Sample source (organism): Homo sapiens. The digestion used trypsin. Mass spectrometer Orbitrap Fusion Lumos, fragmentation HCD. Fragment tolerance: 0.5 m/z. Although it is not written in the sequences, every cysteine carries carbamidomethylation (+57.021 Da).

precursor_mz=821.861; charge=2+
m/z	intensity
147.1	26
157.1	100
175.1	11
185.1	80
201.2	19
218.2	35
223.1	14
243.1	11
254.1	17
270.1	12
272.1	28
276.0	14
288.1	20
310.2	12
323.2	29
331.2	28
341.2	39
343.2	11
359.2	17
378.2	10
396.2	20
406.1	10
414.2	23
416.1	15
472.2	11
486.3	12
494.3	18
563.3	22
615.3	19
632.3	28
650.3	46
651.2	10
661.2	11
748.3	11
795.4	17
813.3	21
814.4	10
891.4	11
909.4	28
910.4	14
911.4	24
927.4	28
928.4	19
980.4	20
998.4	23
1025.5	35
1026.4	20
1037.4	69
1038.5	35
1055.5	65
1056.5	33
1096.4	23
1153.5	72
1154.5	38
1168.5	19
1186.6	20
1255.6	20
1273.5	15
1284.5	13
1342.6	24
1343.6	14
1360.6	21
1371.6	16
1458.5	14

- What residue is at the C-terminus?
  The residue is lysine (K).

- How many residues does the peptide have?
  It has 15 residues.

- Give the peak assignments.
  147.1 (y1); 218.2 (y2); 331.2 (y3); 494.3 (y4); 661.2 (y5); 748.3 (y6); 911.4 (y7); 1025.5 (y8); 1096.4 (y9); 1153.5 (y10); 1284.5 (y11); 1371.6 (y12); 1458.5 (y13); 185.1 (b2); 272.1 (b3); 359.2 (b4); 201.2 (y2-NH3); 563.3 (y5-H3PO4); 650.3 (y6-H3PO4); 927.4 (y8-H3PO4); 998.4 (y9-H3PO4); 1055.5 (y10-H3PO4); 1186.6 (y11-H3PO4); 1273.5 (y12-H3PO4); 1360.6 (y13-H3PO4); 254.1 (b3-H2O); 341.2 (b4-H2O); 472.2 (b5-H2O); 157.1 (a2); 651.2 (y6-H3PO4 iso1); 928.4 (y8-H3PO4 iso1); 1026.4 (y8 iso1); 1056.5 (y10-H3PO4 iso1); 1154.5 (y10 iso1)

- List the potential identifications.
  ALSSMGANYSS(ph)YLAK
How sure: probable, 95%
Close rivals: none

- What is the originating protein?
  Troponin T, fast skeletal muscle (TNNT3, P45378), residues 157 to 171.

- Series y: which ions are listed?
  y1, y2, y3, y4, y5, y6, y7, y8, y9, y10, y11, y12 and y13.

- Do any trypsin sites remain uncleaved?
  Count: 0.